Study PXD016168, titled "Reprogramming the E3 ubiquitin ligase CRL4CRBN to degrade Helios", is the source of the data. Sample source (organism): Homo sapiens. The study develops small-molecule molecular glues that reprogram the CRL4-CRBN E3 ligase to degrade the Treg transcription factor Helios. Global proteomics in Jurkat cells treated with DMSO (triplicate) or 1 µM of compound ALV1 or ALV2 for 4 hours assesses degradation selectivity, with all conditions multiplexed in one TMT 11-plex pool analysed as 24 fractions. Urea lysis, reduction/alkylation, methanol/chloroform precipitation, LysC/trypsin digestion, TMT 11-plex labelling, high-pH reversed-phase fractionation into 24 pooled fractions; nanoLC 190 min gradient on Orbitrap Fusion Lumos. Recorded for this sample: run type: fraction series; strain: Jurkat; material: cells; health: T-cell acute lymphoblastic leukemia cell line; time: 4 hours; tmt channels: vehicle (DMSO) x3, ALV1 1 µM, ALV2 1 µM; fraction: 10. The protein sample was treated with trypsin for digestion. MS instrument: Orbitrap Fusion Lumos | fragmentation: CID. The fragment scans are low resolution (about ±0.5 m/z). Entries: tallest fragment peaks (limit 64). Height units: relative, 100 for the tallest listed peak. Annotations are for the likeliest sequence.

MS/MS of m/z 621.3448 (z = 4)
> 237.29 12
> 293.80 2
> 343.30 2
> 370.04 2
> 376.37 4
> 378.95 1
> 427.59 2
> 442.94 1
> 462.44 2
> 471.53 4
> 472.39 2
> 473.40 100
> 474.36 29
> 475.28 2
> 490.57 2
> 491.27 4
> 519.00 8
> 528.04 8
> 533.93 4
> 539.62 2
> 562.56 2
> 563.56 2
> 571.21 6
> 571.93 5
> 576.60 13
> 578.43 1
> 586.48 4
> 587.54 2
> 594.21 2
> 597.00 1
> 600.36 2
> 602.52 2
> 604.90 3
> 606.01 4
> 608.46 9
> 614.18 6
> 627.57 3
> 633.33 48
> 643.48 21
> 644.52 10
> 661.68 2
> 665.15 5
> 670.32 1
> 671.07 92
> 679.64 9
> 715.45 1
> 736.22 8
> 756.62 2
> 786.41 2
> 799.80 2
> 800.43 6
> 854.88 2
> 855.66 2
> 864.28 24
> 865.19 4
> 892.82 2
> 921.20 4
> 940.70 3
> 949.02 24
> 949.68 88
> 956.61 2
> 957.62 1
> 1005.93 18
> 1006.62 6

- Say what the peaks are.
  376.37 -> y1+ +K(tmt); 473.40 -> y2+ +P; 237.29 -> y2++; 586.48 -> y3+ +L; 643.48 -> y4+ +G; 471.53 -> b7++; 528.04 -> b8++ +L; 679.64 -> b11++ +SSE; 736.22 -> b12++ +L; 864.28 -> b14++ +QQ; 949.02 -> b16++ +LG; 1005.93 -> b17++ +L; 474.36 -> y2+ 13C; 587.54 -> y3+ 13C; 644.52 -> y4+ 13C

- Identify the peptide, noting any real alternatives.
  (tmt)-HSVDGESLSSELQQLGLPK(tmt) (99%)